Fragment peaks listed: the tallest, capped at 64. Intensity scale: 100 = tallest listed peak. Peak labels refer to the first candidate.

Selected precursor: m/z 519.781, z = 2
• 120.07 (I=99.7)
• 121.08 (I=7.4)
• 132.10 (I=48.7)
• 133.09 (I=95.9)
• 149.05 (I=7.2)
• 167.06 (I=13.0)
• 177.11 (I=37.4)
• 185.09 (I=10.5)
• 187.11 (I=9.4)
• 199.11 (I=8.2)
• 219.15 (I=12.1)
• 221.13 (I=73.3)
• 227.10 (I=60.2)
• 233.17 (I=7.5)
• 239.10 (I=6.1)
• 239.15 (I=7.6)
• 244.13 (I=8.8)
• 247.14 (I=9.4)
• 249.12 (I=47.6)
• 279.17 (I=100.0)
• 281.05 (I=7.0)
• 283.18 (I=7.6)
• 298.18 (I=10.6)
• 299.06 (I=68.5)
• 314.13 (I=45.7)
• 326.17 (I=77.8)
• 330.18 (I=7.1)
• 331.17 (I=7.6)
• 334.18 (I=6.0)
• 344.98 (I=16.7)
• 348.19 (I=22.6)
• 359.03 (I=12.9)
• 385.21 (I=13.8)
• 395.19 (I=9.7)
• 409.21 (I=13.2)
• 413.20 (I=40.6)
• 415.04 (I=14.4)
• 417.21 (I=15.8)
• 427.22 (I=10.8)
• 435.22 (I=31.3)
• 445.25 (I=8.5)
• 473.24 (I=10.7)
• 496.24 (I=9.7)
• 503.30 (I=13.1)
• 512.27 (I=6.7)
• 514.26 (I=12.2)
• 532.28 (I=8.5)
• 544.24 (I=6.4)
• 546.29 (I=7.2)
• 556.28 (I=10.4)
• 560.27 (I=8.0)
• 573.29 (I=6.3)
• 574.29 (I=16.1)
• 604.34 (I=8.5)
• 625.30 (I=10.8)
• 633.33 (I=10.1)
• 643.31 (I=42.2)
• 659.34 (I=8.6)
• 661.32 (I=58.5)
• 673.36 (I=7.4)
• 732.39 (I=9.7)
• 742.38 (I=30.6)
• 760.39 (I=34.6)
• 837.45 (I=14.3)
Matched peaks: 132.10 -> y1+ | 279.17 -> y2+ | 604.34 -> y5+ | 249.12 -> b2+ | 348.19 -> b3+ | 435.22 -> b4+ | 532.28 -> b5+ | 661.32 -> b6+ | 760.39 -> b7+ | 673.36 -> y6-H2O+ | 330.18 -> b3-H2O+ | 417.21 -> b4-H2O+ | 643.31 -> b6-H2O+ | 742.38 -> b7-H2O+ | 221.13 -> a2+ | 633.33 -> a6+ | 732.39 -> a7+ | 314.13 -> internal-SPE | 326.17 -> internal-PEV | 334.18 -> internal-FVS | 413.20 -> internal-VSPE | 473.24 -> internal-PEVF
Leading candidate: TFVSPEVFL
Estimated probability: 0.99
Runners-up: none
PTMs: none
Matched intensity: 50%
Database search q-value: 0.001
Neutral mass: 1037.547 Da
Residues whose order the peaks leave open: T1-F2

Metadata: Material from Homo sapiens was analysed. The peptides under study were measured in the absence of a protease digestion step. Acquisition was done on Q Exactive.